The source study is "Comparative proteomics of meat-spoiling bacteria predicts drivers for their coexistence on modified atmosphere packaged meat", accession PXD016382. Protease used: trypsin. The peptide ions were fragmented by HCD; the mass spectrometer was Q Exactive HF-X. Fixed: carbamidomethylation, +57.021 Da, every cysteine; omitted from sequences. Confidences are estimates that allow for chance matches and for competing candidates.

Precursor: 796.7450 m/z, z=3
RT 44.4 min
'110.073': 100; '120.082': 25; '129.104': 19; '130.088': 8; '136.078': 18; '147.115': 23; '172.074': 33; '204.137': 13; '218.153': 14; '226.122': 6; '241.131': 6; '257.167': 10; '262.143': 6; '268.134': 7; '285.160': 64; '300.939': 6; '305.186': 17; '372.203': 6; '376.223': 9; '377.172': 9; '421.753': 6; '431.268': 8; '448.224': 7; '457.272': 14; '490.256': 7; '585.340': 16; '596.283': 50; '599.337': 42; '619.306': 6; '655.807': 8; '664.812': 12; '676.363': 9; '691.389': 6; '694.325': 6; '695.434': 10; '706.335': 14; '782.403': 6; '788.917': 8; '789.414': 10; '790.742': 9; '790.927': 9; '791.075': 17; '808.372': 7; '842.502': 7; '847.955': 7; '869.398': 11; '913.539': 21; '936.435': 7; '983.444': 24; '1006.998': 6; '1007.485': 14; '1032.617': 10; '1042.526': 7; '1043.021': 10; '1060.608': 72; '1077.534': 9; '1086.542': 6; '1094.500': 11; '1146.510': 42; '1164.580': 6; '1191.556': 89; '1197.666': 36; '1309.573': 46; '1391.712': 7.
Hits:
1) TRNPIIFAFHPSAQNCSAASAK [confident]
Elemental formula: C104H162N32O31S; Monoisotopic mass: 2387.1804 Da; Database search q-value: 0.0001; Neutral mass: 2387.213 Da
Matched peaks:
ion	m/z
Imm-H	110.073
Imm-F	120.082
y1-18	129.104
y1-17	130.088
y1	147.115
y2	218.153
b2-17	241.131
y3	305.186
b3	372.203
y4	376.223
b7^2	421.753
b8^2	457.272
y12^2	596.283
b10^2	599.337
y13-18^2	655.807
y13^2	664.812
b12^2	691.389
y7	694.325
b6	695.434
p-18^3	790.742
b14^2	790.927
p-17^3	791.075
y8	808.372
b7	842.502
b15^2	847.955
b8	913.539
y9	936.435
b18^2	1006.998
a9	1032.617
b19^2	1042.526
b19^2 13C	1043.021
b9	1060.608
b20-17^2	1077.534
y11	1094.500
y12	1191.556
b10	1197.666